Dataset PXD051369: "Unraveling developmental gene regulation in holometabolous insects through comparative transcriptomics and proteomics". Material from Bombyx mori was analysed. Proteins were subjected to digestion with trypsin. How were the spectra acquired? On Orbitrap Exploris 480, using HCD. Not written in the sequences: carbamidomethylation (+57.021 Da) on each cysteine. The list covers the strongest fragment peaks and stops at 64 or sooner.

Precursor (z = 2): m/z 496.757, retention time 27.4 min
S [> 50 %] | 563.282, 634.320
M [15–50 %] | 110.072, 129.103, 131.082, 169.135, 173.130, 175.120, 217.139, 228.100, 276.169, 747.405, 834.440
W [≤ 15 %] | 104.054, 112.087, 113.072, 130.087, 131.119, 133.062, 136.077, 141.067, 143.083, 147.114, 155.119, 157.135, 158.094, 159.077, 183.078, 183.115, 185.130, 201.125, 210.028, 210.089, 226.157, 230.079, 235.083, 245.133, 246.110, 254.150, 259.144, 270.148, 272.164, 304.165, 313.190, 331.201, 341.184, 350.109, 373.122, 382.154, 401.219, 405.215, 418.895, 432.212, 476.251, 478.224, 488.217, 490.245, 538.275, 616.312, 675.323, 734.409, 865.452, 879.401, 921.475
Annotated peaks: 175.120 y(1) +R, 276.169 y(2) +T, 405.215 y(3) +E, 476.251 y(4) +A, 563.282 y(5) +S, 634.320 y(6) +A, 747.405 y(7) +L, 834.440 y(8) +S, 921.475 y(9) +S, 159.077 b(2) +AS, 246.110 b(3) +S, 158.094 y(1)-NH3, 259.144 y(2)-NH3, 616.312 y(6)-H2O, 141.067 b(2)-H2O, 228.100 b(3)-H2O, 341.184 b(4)-H2O, 131.082 a(2), 157.135 internal LA-CO, 173.130 internal SL-CO, 183.115 internal SL-H2O, 185.130 internal LA, 201.125 internal SL, 254.150 internal SLA-H2O, 272.164 internal SLA, 112.087 immonium R-NH3
Top hit: ASSLASAETR - confident
PTMs: none
Theoretical neutral mass: 991.4934 Da
Explained intensity: 59%
Backbone bonds with an ion: 9 of 9
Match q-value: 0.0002
Observed mass: 991.499 Da
Order not fixed by the main ion series: none